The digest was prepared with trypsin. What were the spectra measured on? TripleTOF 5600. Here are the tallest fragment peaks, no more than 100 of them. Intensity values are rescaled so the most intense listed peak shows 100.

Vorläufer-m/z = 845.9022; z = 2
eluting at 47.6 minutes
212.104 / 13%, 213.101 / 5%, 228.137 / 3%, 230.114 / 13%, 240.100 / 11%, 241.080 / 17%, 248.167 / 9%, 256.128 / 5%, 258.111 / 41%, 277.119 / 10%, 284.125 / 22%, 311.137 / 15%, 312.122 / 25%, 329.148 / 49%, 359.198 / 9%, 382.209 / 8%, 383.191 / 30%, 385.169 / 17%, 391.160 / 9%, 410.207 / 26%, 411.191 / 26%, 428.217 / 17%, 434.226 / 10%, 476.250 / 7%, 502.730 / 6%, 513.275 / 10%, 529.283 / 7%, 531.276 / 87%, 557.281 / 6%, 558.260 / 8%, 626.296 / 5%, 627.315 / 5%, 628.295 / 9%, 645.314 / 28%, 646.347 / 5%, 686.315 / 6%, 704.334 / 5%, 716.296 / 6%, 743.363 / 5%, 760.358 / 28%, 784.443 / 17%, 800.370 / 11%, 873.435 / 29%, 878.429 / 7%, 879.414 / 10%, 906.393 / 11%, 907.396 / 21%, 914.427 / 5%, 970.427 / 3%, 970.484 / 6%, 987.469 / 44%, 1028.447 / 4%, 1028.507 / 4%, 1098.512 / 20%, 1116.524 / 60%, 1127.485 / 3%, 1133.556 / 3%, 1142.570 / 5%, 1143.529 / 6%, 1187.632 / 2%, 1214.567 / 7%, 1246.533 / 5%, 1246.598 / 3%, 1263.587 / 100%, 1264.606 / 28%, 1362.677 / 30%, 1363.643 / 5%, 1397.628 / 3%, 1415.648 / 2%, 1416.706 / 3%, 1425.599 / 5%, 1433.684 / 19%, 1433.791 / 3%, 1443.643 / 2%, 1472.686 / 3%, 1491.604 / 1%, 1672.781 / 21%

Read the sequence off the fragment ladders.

The precursor appears at m/z 845.9022 with charge 2+; its neutral mass is 1689.790 Da.

Start at 19.018 (water plus a proton) and follow the y series from the C-terminus:
y? 434.226: +415.208 = an unassigned stretch
y? 531.276: +97.050 = P
y? 645.314: +114.038 = N
y? 760.358: +115.044 = D
y? 873.435: +113.077 = L/I
y? 987.469: +114.034 = N
y? 1116.524: +129.055 = E
y? 1263.587: +147.063 = F
y? 1433.684: +170.097 = maybe A + V, or G + L/I; order not shown
MH+ minus the last y ion: 257.11 = maybe A + W, or E + Q; order not shown

From a start of one proton (1.007), the b ions read from the N-terminal end:
b2 258.111: +257.104 = maybe A + W, or E + Q; order not shown
b3 329.148: +71.037 = A
b4 428.217: +99.069 = V
b6 704.334: +276.117 = maybe E + F; order not shown
b? 1443.643: +739.309 = an unassigned stretch
From the last b ion to the whole peptide (MH+, less water): 229.14 = maybe K + T; order not shown

Between the cleavages of b 1443.643 and y 434.226, by the precursor mass: 186.06 = maybe W, or A + D, or E + G; order not shown

Sequence with mass gaps: [257.104]AVFENLDNP[186.06][229.14]. Any L could be I.

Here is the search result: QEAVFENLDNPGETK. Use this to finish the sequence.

The gap of 257.104 is QE, calculated 257.101.
The gap of 186.06 is GE, calculated 186.064.
The gap of 229.14 is TK, calculated 229.143.
Calculated mass 1689.785 Da; observed 1689.790 Da.

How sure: 99%
Interpreted peaks: 1263.587: y11; 531.276: y5; 1116.524: y10; 329.148: b3; 987.469: y9; 258.111: b2; 1362.677: y12; 873.435: y8; 645.314: y6; 760.358: y7; 410.207: b4-H2O; 411.191: b4-NH3; 312.122: b3-NH3; 284.125: int. PGE; 1098.512: y10-H2O; 1433.684: y13; 428.217: b4; 241.080: b2-NH3; 311.137: b3-H2O; 212.104: int. NP; 230.114: a2; 240.100: b2-H2O; 800.370: b7-H2O; 434.226: y4; 277.119: int. FE; 513.275: y5-H2O; 391.160: int. FEN; 628.295: y6-NH3; 359.198: y3-H2O; 558.260: b5-NH3; 686.315: b6-H2O; 557.281: b5-H2O; 704.334: b6; 914.427: b8-NH3; 627.315: y6-H2O; 228.137: int. NL; 1443.643: b13; 1415.648: a13